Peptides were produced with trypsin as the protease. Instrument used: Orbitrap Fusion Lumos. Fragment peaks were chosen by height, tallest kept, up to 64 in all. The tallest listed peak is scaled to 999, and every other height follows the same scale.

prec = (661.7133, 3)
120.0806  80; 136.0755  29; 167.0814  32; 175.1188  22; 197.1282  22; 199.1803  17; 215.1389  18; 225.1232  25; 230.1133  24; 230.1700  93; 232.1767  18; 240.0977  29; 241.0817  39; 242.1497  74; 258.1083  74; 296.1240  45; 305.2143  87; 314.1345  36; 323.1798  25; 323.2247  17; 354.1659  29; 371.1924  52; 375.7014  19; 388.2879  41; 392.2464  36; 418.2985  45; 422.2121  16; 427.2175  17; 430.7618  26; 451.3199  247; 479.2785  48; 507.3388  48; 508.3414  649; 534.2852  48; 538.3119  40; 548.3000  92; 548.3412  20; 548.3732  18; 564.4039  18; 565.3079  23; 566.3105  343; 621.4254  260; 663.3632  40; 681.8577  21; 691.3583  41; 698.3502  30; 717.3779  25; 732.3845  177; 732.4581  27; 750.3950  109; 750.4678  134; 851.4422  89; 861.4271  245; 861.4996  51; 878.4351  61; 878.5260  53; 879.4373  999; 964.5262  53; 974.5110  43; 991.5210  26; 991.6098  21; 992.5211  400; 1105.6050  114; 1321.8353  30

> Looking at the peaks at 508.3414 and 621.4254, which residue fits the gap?
The residue matching the gap of 113.0840 is leucine or isoleucine (L/I), residue mass 113.0841.

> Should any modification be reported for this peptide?
Yes, a TMTpro tag on the N-terminus and a TMTpro tag on K13.

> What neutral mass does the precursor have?
1982.118 Da, found by subtracting 1.00728 from the m/z and multiplying the difference by 3.

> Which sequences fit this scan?
  (+304.21)-SSSPSEILQELGK(+304.21), 0.99

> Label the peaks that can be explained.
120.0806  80 ?; 136.0755  29 ?; 167.0814  32 ?; 175.1188  22 ?; 197.1282  22 ?; 199.1803  17 ?; 215.1389  18 ?; 225.1232  25 ?; 230.1133  24 int QE-28; 230.1700  93 ?; 232.1767  18 ?; 240.0977  29 int QE-18; 241.0817  39 ?; 242.1497  74 int LQ; 258.1083  74 int QE; 296.1240  45 int PSE-18; 305.2143  87 whole tag; 314.1345  36 int PSE; 323.1798  25 ?; 323.2247  17 ?; 354.1659  29 ?; 371.1924  52 int LQE; 375.7014  19 ?; 388.2879  41 ?; 392.2464  36 b1; 418.2985  45 ?; 422.2121  16 ?; 427.2175  17 int PSEI; 430.7618  26 y5-18(2+); 451.3199  247 y1; 479.2785  48 b2; 507.3388  48 ?; 508.3414  649 y2; 534.2852  48 ?; 538.3119  40 a3; 548.3000  92 b3-18; 548.3412  20 ?; 548.3732  18 ?; 564.4039  18 ?; 565.3079  23 ?; 566.3105  343 b3; 621.4254  260 y3; 663.3632  40 b4; 681.8577  21 ?; 691.3583  41 ?; 698.3502  30 ?; 717.3779  25 ?; 732.3845  177 b5-18; 732.4581  27 y4-18; 750.3950  109 b5; 750.4678  134 y4; 851.4422  89 a6; 861.4271  245 b6-18; 861.4996  51 y5-17; 878.4351  61 ?; 878.5260  53 y5; 879.4373  999 b6; 964.5262  53 a7; 974.5110  43 b7-18; 991.5210  26 ?; 991.6098  21 y6; 992.5211  400 b7; 1105.6050  114 b8; 1321.8353  30 ?

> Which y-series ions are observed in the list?
y1, y2, y3, y4, y5 and y6.

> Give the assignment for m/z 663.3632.
The ion observed at m/z 663.3632 is b4. It represents the first 4 residues (SSSP), charge 1+.

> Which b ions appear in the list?
b1, b2, b3, b4, b5, b6, b7 and b8.